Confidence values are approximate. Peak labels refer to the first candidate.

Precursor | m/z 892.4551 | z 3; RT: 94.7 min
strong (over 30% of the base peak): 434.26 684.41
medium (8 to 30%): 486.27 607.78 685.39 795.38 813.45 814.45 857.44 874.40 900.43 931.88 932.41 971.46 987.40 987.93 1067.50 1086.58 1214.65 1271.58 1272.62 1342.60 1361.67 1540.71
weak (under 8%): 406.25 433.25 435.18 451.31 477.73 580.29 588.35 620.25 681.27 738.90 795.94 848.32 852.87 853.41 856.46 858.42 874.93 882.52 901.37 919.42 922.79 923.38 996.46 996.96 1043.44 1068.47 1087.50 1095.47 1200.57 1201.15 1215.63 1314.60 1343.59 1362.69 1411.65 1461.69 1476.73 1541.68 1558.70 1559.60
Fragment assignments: 486.27 [y4+], 684.41 [y6+ +PT], 813.45 [y7+ +E], 900.43 [y8+ +S], 971.46 [y9+ +A], 1086.58 [y10+ +D], 1314.60 [y12+ +DL], 1461.69 [y13+ +F], 434.26 [b1+ +(tmtpro)-E], 588.35 [b3+ +PG], 857.44 [b6+ +PGD], 1067.50 [b8+ +PL], 1214.65 [b9+ +F], 607.78 [b9++], 1361.67 [b10+ +F], 1476.73 [b11+ +D], 738.90 [b11++], 931.88 [b15++], 1095.47 [b18++ +EPT], 1200.57 [b20++ +PI], 882.52 [y8-H2O+], 406.25 [a1+], 795.38 [b12++ or y7-H2O+], 435.18 [b1+ isotope], 814.45 [y7+ isotope], 858.42 [b6+ isotope], 901.37 [y8+ isotope], 1087.50 [y10+ isotope], 1215.63 [b9+ isotope], 1362.69 [b10+ isotope]
Candidates, best first:
1. (tmtpro)-EPGPGDPLFFDLDASEPTPITR	99%
Mods: a TMTpro tag on the N-terminus
Chemical formula: C115[13C]7H184N26[15N]2O39
Matched intensity: 63%
Bonds covered: 14 of 21
Source protein: Uncharacterized protein (KY5_3641c, A0A291QAE1)
Position in protein: 442-463
Taxon: Streptomyces formicae
Observed mass: 2674.343 Da

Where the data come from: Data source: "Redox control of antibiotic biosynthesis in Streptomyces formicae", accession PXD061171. The sample under study is from Streptomyces formicae. Conditions of this sample: material: whole-cell biomass; medium: SFM agar; time: 5 days growth. Enzymatic digestion was performed using trypsin. Fragmentation by CID; spectra measured on Orbitrap Eclipse. Fragment m/z values are accurate only to about 0.5.